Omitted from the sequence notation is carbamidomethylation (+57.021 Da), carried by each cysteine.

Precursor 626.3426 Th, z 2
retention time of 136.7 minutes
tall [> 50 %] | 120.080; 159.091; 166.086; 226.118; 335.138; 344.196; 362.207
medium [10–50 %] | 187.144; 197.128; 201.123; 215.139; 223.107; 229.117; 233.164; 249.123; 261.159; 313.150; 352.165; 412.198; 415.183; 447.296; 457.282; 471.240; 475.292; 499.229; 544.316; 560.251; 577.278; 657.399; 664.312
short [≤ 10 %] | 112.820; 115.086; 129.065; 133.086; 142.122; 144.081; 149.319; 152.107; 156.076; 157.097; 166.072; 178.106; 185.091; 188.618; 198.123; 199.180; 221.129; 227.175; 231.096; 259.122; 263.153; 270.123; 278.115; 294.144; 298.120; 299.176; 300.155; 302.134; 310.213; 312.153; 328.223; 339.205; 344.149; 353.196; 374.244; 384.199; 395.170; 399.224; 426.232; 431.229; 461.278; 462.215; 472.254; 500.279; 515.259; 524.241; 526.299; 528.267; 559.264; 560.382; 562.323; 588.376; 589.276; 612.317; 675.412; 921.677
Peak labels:
| m/z | ion |
|---|---|
| 166.09 | y1 |
| 352.17 | y2 |
| 577.28 | y4 |
| 664.31 | y5 |
| 215.14 | b2 |
| 362.21 | b3 |
| 475.29 | b4 |
| 588.38 | b5 |
| 675.41 | b6 |
| 462.22 | y3-H2O |
| 559.26 | y4-H2O |
| 560.25 | y4-NH3 |
| 197.13 | b2-H2O |
| 344.20 | b3-H2O |
| 457.28 | b4-H2O |
| 657.40 | b6-H2O |
| 187.14 | a2 |
| 447.30 | a4 |
| 560.38 | a5 |
| 157.10 | int(SP-CO) |
| 185.09 | int(SP) |
| 198.12 | int(PQ-CO) |
| 199.18 | int(II-CO) |
| 201.12 | int(IS) |
| 221.13 | int(TF-CO) |
| 226.12 | int(PQ) |
| 227.18 | int(II) |
| 233.16 | int(FI-CO) |
| 249.12 | int(TF) |
| 261.16 | int(FI) |
| 313.15 | int(SPQ) |
| 374.24 | int(FII) |
| 412.20 | int(PQW) |
| 426.23 | int(ISPQ) |
| 461.28 | int(FIIS) |
| 499.23 | int(SPQW) |
| 120.08 | imm(F) |
| 159.09 | imm(W) |
Call: LTFIISPQWF (99%)
Mods: none
Molecular formula: C64H90N12O14
Matched intensity: 70%
Bond coverage: 7 of 9
Measured neutral mass: 1250.671 Da
Termini: one end was not made by the enzyme
Residues the ladder does not order: L1-T2, P7-Q8

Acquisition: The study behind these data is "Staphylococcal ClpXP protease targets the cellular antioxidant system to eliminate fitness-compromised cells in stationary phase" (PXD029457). The sample material stems from Staphylococcus aureus. The peptides come from proteins digested with trypsin. Instrument of acquisition: Orbitrap Fusion Lumos.